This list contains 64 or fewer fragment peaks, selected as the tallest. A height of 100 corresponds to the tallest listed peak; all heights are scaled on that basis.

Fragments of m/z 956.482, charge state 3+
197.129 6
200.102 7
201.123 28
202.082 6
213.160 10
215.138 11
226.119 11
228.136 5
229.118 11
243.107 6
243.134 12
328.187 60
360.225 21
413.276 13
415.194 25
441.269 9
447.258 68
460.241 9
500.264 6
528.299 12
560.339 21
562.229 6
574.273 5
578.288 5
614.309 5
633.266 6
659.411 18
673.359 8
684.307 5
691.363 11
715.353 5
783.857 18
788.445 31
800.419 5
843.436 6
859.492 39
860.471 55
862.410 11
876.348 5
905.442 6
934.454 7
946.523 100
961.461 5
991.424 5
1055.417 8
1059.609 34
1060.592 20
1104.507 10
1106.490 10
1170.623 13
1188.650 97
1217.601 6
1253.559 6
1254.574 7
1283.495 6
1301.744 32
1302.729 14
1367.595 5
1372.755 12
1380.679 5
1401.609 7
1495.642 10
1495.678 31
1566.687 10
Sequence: LVDISYGGEN[Deamidated]GFNQAIELSAEVLSNVK
Estimated confidence: 0.95
Close rivals: none in contention
PTMs: deamidation on N10 | Chemical formula: C126H199N31O45 | Protein's organism: Danio rerio | Order not shown by the fragments: L1-V2, G7-E9, N10-G11, N25-K27
Peak annotations: {"y9": 946.523, "y11": 1188.650, "y4": 447.258, "b3": 328.187, "y8": 859.492, "y10": 1059.609, "y12": 1301.744, "y7": 788.445, "b14": 1495.678, "int(IS)": 201.123, "y5": 560.339, "y3": 360.225, "y6": 659.411, "y11-H2O": 1170.623, "a4": 413.276, "int(IE)": 243.134, "y13": 1372.755, "b5": 528.299, "b6": 691.363, "int(DI)": 229.118, "int(IE-CO)": 215.138, "b11": 1106.490, "b15": 1566.687, "b2": 213.160, "b4": 441.269, "b6-H2O": 673.359, "b9": 934.454, "int(QA)": 200.102, "b12": 1253.559, "int(SN)": 202.082, "int(NQ)": 243.107, "b13": 1367.595}

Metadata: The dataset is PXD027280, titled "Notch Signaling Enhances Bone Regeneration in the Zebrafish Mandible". The sample derives from Danio rerio. Experimental condition: material: regenerating mandible tissue. The proteins had been digested by trypsin. Instrument used: Q Exactive HF. Fragment m/z values are singly charged equivalents where a charge could be assigned, and as recorded otherwise.